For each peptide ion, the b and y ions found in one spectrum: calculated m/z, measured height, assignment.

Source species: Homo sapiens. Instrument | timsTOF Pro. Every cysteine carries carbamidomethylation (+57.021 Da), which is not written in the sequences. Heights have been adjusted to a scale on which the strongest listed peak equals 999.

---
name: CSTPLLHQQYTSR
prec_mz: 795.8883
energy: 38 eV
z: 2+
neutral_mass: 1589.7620
MZ: [782.379, 349.118, 526.262, 1242.659, 1145.606, 1032.522, 937.456, 654.321, 672.339, 919.438, 1343.707, 559.254]
abundance: [999, 827, 730, 601, 505, 462, 376, 311, 269, 247, 118, 107]
ion: ["y6", "b3", "y4", "y10", "y9", "y8", "b8", "y5", "b6", "y7", "y11", "b5"]

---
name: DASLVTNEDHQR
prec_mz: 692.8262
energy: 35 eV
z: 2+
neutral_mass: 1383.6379
MZ: [899.397, 798.349, 998.465, 274.103, 387.187, 555.263, 486.256, 440.236, 303.178, 684.306, 1210.533, 1111.549, 587.304]
abundance: [999, 682, 664, 599, 467, 396, 334, 321, 264, 246, 194, 53, 48]
ion: ["y7", "y6", "y8", "b3", "b4", "y4", "b5", "y3", "y2", "y5", "b11", "y9", "b6"]

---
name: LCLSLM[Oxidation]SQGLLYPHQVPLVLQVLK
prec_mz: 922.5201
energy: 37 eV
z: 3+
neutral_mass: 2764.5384
MZ: [685.930, 274.122, 1190.177, 637.403, 767.461, 815.410, 880.545, 1246.719, 1008.682, 1090.119, 455.310, 973.085, 909.056, 1146.661, 824.003, 928.974, 387.206, 909.613, 474.238, 734.358, 600.408, 587.322, 1136.740, 1533.915, 1016.601, 699.476, 812.560, 949.448, 1006.470, 1232.638, 1326.734, 1034.042, 1119.554, 1083.576]
abundance: [999, 818, 643, 606, 524, 481, 481, 456, 443, 437, 406, 400, 381, 381, 375, 368, 362, 343, 331, 293, 231, 206, 200, 200, 187, 162, 162, 144, 137, 125, 75, 69, 69, 62]
ion: ["y12++", "b2", "y21++", "y11++", "y13++", "b14++", "y15++", "y22++", "y9", "y19++", "y8++", "y17++", "y16++", "y20++", "y14++", "b16++", "b3", "y8", "b4", "b6", "y5", "b5", "y10", "y13", "y18++", "y6", "y7", "b8", "b9", "b11", "y23++", "b18++", "b10", "b19++"]

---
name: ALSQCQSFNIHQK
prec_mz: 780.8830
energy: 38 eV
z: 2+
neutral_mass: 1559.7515
MZ: [775.340, 786.426, 272.160, 275.171, 873.458, 412.230, 525.314, 639.357, 400.219, 1286.595, 1161.547, 1001.516, 560.250, 922.409, 688.308]
abundance: [999, 977, 801, 779, 758, 714, 692, 692, 615, 582, 560, 549, 538, 450, 285]
ion: ["b7", "y6", "b3", "y2", "y7", "y3", "y4", "y5", "b4", "b11", "y9", "y8", "b5", "b8", "b6"]

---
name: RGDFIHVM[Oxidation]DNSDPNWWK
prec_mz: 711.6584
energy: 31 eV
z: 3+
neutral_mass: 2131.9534
MZ: [730.367, 726.368, 363.688, 589.309, 702.304, 544.253, 413.222, 486.740, 601.275, 365.687, 807.852, 333.192, 825.437, 1308.531, 1046.469]
abundance: [999, 753, 686, 589, 589, 559, 537, 522, 507, 477, 462, 410, 380, 306, 209]
ion: ["y5", "b6", "b6++", "b5", "b12++", "b9++", "b7++", "b8++", "b10++", "y5++", "b14++", "y2", "b7", "y10", "y8"]

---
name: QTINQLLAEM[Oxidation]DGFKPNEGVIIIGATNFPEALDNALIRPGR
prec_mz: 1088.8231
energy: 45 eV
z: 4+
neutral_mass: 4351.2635
MZ: [585.299, 448.775, 1374.246, 1158.582, 698.383, 343.198, 892.476, 1126.131, 1013.047, 956.505, 1273.609, 1597.851, 1605.794, 1221.141, 1011.547, 1204.176, 1285.170, 457.241, 1069.589, 711.397, 811.467, 973.470]
abundance: [999, 990, 980, 897, 823, 786, 768, 638, 629, 601, 564, 564, 555, 546, 481, 398, 231, 222, 222, 213, 111, 92]
ion: ["b5", "y8++", "y26++", "b10", "b6", "b3", "y16++", "y21++", "y19++", "y18++", "b11", "y30++", "b14", "b22++", "b9", "y23++", "b24++", "b4", "y20++", "y13++", "b7", "b17++"]

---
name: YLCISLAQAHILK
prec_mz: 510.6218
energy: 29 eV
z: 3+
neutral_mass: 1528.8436
MZ: [390.740, 277.155, 547.340, 709.436, 780.473, 260.197, 437.185, 447.282, 581.377, 490.798, 627.355, 683.897, 510.340, 1093.673, 373.281, 980.589, 893.557, 637.301]
abundance: [999, 585, 521, 492, 492, 471, 421, 414, 407, 392, 378, 371, 342, 314, 307, 264, 171, 93]
ion: ["y7++", "b2", "y10++", "y6", "y7", "y2", "b3", "y8++", "y5", "y9++", "y11++", "y12++", "y4", "y10", "y3", "y9", "y8", "b5"]

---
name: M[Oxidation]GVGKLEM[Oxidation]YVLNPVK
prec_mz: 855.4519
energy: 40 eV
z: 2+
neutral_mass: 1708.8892
MZ: [343.234, 304.133, 457.277, 361.154, 489.249, 570.361, 731.376, 205.064, 1367.670, 1140.543, 602.333, 669.429, 832.493, 878.411, 1406.771, 1041.474, 1221.655, 1253.627, 979.528]
abundance: [999, 934, 728, 700, 681, 625, 625, 616, 523, 495, 467, 448, 345, 345, 261, 224, 215, 215, 196]
ion: ["y3", "b3", "y4", "b4", "b5", "y5", "b7", "b2", "b12", "b10", "b6", "y6", "y7", "b8", "y12", "b9", "y10", "b11", "y8"]

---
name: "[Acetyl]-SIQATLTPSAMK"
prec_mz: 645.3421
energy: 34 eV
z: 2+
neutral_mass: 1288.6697
MZ: [533.275, 1047.550, 747.407, 243.134, 543.277, 656.361, 634.323, 1160.634]
abundance: [999, 758, 659, 527, 428, 285, 274, 121]
ion: ["y5", "y10", "y7", "b2", "b5", "b6", "y6", "y11"]

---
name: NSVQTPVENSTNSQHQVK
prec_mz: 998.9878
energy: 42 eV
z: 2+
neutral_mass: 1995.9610
MZ: [1271.597, 530.257, 374.240, 511.299, 840.432, 726.378, 301.151, 429.209, 627.310, 941.480, 855.421, 1028.512, 726.389, 1370.666, 1056.496, 1271.586, 1568.766, 1142.555, 1467.719, 639.357]
abundance: [999, 987, 755, 719, 707, 682, 646, 646, 609, 609, 585, 585, 560, 512, 305, 280, 256, 158, 158, 146]
ion: ["y11", "b5", "y3", "y4", "y7", "b7", "b3", "b4", "b6", "y8", "b8", "y9", "y6", "y12", "b10", "b12", "y14", "y10", "y13", "y5"]